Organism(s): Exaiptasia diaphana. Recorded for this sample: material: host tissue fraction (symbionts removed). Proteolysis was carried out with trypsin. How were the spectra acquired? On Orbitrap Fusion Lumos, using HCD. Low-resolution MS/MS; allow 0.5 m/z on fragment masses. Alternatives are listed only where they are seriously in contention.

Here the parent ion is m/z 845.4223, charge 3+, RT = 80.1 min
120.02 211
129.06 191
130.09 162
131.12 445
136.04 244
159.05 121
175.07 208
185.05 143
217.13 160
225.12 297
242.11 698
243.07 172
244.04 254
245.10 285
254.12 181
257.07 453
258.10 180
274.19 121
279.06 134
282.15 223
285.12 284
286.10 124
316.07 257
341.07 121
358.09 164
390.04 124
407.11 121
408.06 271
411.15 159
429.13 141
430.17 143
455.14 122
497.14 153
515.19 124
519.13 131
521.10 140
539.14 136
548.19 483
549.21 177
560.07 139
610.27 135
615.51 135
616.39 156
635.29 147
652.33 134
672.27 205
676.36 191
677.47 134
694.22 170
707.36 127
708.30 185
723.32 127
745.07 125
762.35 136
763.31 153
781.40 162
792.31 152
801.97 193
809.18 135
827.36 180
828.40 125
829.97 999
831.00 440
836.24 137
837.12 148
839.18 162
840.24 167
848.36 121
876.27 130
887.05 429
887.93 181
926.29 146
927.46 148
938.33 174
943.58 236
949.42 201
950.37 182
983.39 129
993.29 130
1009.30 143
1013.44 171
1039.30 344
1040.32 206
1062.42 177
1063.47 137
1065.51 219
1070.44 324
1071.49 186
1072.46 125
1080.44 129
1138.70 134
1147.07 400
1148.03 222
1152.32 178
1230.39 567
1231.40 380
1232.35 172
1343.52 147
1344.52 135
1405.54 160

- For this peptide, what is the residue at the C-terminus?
  Arginine, symbol R.

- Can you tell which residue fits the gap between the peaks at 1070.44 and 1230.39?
  The peaks are 159.95 apart, matching cysteine (C) with carbamidomethylation with residue mass 160.03.

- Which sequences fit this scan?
  LQYDELNPFAIC(cam)GSSYKPLYR, probability 0.99

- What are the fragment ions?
  120.02 [imm. F], 136.04 [imm. Y], 175.07 [y1+], 242.11 [b2+], 548.19 [y4+], 549.21 [y4+ isotope], 672.27 [y11++ or y17+++], 676.36 [y5+], 708.30 [y12++], 762.35 [b6+], 781.40 [y13++], 829.97 [y14++], 848.36 [b15++ or a7+], 876.27 [b7+], 887.05 [y15++], 926.29 [y7+], 943.58 [y16++], 1013.44 [y8+], 1065.51 [y18++], 1070.44 [y9+], 1071.49 [y9+ isotope], 1147.07 [y19++], 1230.39 [y10+], 1231.40 [y10+ isotope], 1343.52 [y11+], 1344.52 [y11+ isotope]

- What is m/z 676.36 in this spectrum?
  The peak at m/z 676.36 is y5+: the last 5 residues (KPLYR), charge 1+.

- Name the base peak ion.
  m/z 829.97 is assigned as y14++, that is, the last 14 residues (PFAICGSSYKPLYR), charge 2+.